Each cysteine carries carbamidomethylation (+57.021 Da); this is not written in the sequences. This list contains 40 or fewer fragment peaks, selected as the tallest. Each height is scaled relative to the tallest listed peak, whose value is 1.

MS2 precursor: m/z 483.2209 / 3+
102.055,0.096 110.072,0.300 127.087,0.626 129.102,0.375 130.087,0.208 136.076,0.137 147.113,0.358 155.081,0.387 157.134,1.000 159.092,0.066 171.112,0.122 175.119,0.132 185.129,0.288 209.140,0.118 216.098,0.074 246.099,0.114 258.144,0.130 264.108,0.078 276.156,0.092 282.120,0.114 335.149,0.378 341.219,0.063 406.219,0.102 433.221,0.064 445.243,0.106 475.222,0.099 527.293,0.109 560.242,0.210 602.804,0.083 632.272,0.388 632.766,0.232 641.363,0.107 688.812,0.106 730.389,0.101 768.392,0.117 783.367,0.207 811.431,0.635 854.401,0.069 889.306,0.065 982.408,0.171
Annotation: immonium E (102.06); immonium H (110.07); y1-H2O (129.10); y1-NH3 (130.09); y1 (147.11); a2 (157.13); b2 (185.13); y2-H2O (258.14); int(GSH-H2O) (264.11); y2 (276.16); int(GSH) (282.12); y10^2+ (560.24); y12^2+ (632.27); y13^2+ (688.81); y9 (982.41)
Proposed peptide: ALGSHGSCSSEVEK
Match probability: 0.90
Runners-up: -
Modified residues: only the fixed ones
Mass error: -0.0 ppm
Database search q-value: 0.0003
Measured neutral mass: 1446.641 Da
Cleavage: one end was not made by the enzyme
Order not fixed by the main ion series: G3-S4, G6-V12

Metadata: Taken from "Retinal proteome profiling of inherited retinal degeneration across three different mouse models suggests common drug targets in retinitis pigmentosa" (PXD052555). The sample was sourced from Mus musculus. Sample conditions: material: retina; genotype: wild type; health: healthy; time: postnatal day 38; setting: dark rearing to postnatal day 28, then cyclic light rearing for 9 days; sex: female. Cleaved with trypsin. These are HCD spectra acquired on Q Exactive.